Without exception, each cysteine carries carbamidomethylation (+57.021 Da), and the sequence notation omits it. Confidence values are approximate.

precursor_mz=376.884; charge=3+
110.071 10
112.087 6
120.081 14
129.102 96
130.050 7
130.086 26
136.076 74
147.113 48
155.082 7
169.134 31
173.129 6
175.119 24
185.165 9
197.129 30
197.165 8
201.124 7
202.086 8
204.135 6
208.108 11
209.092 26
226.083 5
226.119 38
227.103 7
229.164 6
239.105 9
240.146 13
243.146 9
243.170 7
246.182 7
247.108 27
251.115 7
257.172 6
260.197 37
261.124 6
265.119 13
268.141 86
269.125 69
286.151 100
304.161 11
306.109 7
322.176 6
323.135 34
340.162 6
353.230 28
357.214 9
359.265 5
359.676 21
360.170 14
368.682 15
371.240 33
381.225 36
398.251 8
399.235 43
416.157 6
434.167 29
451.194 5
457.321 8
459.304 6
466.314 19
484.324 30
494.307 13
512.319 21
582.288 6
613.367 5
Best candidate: ERLLENNKI
Reliability: 95%
Intensity explained: 37% | Cleavages seen: 4 of 8 | From protein: Putative UDP-3-O-[3-hydroxymyristoyl] glucosamine N-acyltransferase (lpxD2, D5RFG9) | Residues: 309-317 | Measured neutral mass: 1127.630 Da | Residues the ladder does not order: E1-R2, E5-N7, K8-I9
Assigned peaks: 112.087 [immonium R-NH3], 243.170 [y2-NH3], 260.197 [y2], 268.141 [b2-H2O], 269.125 [b2-NH3], 286.151 [b2], 357.214 [y3-NH3], 371.240 [a3], 381.225 [b3-H2O], 399.235 [b3], 484.324 [a4], 494.307 [b4-H2O], 512.319 [b4]

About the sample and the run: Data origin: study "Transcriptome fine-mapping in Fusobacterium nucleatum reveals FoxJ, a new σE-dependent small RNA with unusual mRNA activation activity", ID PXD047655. organism=Fusobacterium nucleatum subsp. nucleatum ATCC 23726. The sample: strain: ATCC 23726; material: cells; genome: NZ_CP028109.1. Cleaved with trypsin. Mass spectrometer: Orbitrap Fusion. Fragmentation method: HCD.